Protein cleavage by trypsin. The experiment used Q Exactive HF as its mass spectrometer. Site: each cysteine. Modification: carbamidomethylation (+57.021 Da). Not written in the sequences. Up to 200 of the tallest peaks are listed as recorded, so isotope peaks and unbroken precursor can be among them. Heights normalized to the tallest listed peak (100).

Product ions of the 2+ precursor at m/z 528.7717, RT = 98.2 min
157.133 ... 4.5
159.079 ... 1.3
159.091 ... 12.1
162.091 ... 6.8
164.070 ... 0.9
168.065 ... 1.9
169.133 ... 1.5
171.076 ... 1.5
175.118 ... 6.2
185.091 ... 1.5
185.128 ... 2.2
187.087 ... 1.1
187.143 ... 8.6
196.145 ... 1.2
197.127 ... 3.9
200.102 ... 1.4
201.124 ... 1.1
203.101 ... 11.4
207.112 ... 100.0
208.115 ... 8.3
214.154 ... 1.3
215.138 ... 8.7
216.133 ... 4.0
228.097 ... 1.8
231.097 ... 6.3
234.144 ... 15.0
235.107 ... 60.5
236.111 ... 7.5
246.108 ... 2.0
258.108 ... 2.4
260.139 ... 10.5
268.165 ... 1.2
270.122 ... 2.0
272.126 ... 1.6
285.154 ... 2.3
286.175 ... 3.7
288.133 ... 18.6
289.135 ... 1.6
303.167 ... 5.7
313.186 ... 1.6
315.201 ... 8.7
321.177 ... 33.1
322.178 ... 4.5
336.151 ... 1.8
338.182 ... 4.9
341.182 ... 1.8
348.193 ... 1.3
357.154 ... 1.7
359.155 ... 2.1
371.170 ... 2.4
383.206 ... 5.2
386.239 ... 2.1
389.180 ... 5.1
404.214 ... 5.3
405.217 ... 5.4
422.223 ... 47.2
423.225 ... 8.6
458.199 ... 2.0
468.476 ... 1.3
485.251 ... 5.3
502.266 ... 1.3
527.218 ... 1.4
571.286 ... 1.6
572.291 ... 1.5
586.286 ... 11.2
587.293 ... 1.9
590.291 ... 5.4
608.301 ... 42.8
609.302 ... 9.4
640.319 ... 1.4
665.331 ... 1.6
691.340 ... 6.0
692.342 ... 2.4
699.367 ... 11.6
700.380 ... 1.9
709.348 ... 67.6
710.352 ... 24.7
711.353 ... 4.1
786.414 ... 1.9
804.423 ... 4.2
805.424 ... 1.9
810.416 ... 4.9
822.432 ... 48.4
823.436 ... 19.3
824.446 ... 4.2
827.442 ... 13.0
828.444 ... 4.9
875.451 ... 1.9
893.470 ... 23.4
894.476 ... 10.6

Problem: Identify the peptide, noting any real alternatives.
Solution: YAITWTSSK
Estimated probability: 0.99

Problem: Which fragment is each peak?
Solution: 157.133 = int AI-CO; 159.091 = immonium W; 185.128 = int AI; 187.143 = int IT-CO; 197.127 = int IT-H2O; 203.101 = y4-NH3++; 207.112 = a2+; 208.115 = a2+ isotope; 215.138 = int IT; 216.133 = y2-H2O+; 234.144 = y2+; 235.107 = b2+; 236.111 = b2+ isotope; 260.139 = int TW-CO; 268.165 = int AIT-H2O; 270.122 = int TW-H2O; 286.175 = int AIT; 288.133 = int TW; 289.135 = int TW isotope; 303.167 = y3-H2O+; 321.177 = y3+; 322.178 = y3+ isotope; 348.193 = b3+; 371.170 = int TWT-H2O; 389.180 = int TWT; 404.214 = y4-H2O+; 422.223 = y4+; 423.225 = y4+ isotope; 502.266 = int ITWT; 590.291 = y5-H2O+; 608.301 = y5+; 609.302 = y5+ isotope; 691.340 = y6-H2O+; 692.342 = y6-H2O+ isotope; 709.348 = y6+; 710.352 = y6+ isotope; 711.353 = y6+ 2nd isotope; 804.423 = y7-H2O+; 805.424 = y7-H2O+ isotope; 822.432 = y7+; 823.436 = y7+ isotope; 824.446 = y7+ 2nd isotope; 875.451 = y8-H2O+; 893.470 = y8+; 894.476 = y8+ isotope